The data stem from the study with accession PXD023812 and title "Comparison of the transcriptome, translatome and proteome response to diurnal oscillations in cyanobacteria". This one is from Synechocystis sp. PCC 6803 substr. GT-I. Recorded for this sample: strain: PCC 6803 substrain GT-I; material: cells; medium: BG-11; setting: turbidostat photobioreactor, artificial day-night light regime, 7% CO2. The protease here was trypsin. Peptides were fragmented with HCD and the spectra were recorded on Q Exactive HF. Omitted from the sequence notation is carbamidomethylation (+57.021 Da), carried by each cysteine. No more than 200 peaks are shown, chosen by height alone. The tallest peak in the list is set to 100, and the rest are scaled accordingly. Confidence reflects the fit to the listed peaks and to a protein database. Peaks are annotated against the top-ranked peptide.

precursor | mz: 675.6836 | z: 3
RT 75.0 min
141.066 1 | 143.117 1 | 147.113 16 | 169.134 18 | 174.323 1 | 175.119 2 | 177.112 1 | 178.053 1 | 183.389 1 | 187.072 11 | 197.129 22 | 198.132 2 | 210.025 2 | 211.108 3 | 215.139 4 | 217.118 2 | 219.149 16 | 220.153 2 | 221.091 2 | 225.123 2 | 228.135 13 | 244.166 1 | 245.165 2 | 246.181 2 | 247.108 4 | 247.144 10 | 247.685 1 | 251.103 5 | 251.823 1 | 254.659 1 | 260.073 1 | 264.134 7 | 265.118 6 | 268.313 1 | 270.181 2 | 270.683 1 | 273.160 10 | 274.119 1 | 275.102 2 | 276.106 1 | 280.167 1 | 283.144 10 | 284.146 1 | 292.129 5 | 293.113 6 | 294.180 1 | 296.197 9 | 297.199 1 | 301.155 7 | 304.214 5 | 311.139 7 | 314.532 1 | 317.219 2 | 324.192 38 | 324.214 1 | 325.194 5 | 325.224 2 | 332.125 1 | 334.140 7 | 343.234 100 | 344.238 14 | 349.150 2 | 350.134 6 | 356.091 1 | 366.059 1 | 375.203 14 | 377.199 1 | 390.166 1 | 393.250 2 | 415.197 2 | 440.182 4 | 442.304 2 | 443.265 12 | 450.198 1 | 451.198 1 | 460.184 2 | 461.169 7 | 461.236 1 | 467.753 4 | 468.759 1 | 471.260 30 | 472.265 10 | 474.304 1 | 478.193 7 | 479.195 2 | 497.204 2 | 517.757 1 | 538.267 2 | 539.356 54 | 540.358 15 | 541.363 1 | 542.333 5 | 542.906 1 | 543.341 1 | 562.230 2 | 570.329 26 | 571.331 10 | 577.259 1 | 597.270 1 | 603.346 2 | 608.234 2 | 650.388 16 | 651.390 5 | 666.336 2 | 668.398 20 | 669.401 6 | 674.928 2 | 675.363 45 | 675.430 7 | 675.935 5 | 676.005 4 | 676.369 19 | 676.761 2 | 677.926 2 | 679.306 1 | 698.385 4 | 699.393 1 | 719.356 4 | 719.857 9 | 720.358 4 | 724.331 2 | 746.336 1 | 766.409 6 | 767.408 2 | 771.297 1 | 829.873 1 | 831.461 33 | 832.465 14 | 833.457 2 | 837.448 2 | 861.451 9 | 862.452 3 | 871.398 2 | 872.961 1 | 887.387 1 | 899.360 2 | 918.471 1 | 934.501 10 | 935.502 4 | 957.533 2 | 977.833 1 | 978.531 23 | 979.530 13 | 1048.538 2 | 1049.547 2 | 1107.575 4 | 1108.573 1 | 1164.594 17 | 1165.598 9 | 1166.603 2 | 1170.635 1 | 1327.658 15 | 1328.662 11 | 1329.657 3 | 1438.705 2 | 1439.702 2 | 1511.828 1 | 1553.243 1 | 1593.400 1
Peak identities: 147.113 y1; 187.072 internal-GE; 197.129 a2; 198.132 a2 iso1; 219.149 internal-VF-CO; 220.153 internal-VF-CO iso1; 221.091 internal-YG; 225.123 b2; 228.135 internal-VQ; 246.181 y2; 247.144 internal-VF; 264.134 internal-QY-CO; 265.118 internal-YE-CO; 270.181 y5++; 270.683 y5++ iso1; 275.102 internal-YE-H2O; 283.144 internal-FY-CO; 284.146 internal-FY-CO iso1; 292.129 internal-QY; 293.113 internal-YE; 294.180 internal-PVP; 296.197 a3; 297.199 a3 iso1; 311.139 internal-FY; 324.192 b3; 325.194 b3 iso1; 325.224 y3-H2O; 332.125 internal-YGE-H2O; 334.140 internal-GEF; 343.234 y3; 344.238 y3 iso1; 349.150 internal-QYG; 350.134 internal-YGE; 375.203 internal-FVQ; 390.166 internal-YEP; 393.250 internal-PVPV; 440.182 internal-EFY; 442.304 y4; 443.265 a4; 471.260 b4; 472.265 b4 iso1; 478.193 internal-QYGE; 479.195 internal-QYGE iso1; 497.204 internal-YGEF; 538.267 internal-FVQY; 539.356 y5; 540.358 y5 iso1; 541.363 y5 iso2; 542.333 a5; 543.341 a5 iso1; 570.329 b5; 571.331 b5 iso1; 650.388 y6-H2O; 651.390 y6-H2O iso1; 668.398 y6; 669.401 y6 iso1; 698.385 b6; 699.393 b6 iso1; 719.356 y12-H2O++; 831.461 y7; 832.465 y7 iso1; 833.457 a7; 861.451 b7; 862.452 b7 iso1; 918.471 b8; 978.531 y8; 979.530 y8 iso1; 1107.575 y9; 1108.573 y9 iso1; 1164.594 y10; 1165.598 y10 iso1; 1166.603 y10 iso2; 1327.658 y11; 1328.662 y11 iso1; 1329.657 y11 iso2
Best candidate: [-17.0265]-QLVFVQYGEFYEPVPVK
ID confidence: confident, 99%
Modified residues: cyclisation to pyroglutamate on the N-terminus
Precursor error: -0.3 ppm
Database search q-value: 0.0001
Protein: Slr0793 protein (slr0793, Q55934)
Location: 84-100
Observed mass: 2024.029 Da
Residues whose order the peaks leave open: Q1-L2